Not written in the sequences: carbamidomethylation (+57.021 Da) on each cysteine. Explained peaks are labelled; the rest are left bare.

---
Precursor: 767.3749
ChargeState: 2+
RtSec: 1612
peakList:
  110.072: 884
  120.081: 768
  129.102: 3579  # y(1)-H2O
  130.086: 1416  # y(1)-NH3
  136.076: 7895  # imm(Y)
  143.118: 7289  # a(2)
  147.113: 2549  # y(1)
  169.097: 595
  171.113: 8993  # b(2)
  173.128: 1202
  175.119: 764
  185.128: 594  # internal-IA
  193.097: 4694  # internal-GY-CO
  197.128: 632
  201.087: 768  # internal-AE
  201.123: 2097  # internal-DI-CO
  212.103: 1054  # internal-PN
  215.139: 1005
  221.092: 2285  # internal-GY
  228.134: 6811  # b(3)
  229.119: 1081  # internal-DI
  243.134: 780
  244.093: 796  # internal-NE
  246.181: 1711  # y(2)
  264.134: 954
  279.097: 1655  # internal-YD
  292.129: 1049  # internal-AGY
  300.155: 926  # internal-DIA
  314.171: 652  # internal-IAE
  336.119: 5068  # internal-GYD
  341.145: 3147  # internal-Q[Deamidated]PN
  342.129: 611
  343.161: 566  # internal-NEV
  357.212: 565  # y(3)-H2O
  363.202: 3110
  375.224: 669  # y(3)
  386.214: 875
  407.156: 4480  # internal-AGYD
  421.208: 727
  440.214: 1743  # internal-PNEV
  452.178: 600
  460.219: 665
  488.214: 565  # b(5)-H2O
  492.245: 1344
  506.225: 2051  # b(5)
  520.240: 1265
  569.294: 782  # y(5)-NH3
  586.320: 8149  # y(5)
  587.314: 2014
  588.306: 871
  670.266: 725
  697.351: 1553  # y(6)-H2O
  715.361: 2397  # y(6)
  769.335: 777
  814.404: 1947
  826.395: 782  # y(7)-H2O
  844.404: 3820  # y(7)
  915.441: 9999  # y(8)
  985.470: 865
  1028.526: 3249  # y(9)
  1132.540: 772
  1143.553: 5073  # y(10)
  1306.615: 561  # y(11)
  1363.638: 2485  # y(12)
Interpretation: VAGYDIAEQ[Deamidated]PNEVK
Estimated confidence: 95%
Formula: C67H104N16O25; Calculated mass: 1532.7359 Da; Precursor error: -0.4 ppm; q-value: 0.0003; Residues the ladder does not order: V1-A2, P10-N11

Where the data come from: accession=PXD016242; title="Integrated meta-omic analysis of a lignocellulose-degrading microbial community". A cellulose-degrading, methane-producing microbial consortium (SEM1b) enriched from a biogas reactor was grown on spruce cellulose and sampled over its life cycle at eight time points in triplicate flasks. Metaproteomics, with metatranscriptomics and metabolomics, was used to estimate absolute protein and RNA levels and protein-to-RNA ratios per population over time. Experimental condition: organism: SEM1b microbial consortium (Ruminiclostridium thermocellum, Coprothermobacter proteolyticus, Methanothermobacter thermautotrophicus and others); material: cells from culture; medium: spruce cellulose medium; time: 23 h. Proteolysis was carried out with trypsin. Run on Q Exactive, fragmented with HCD.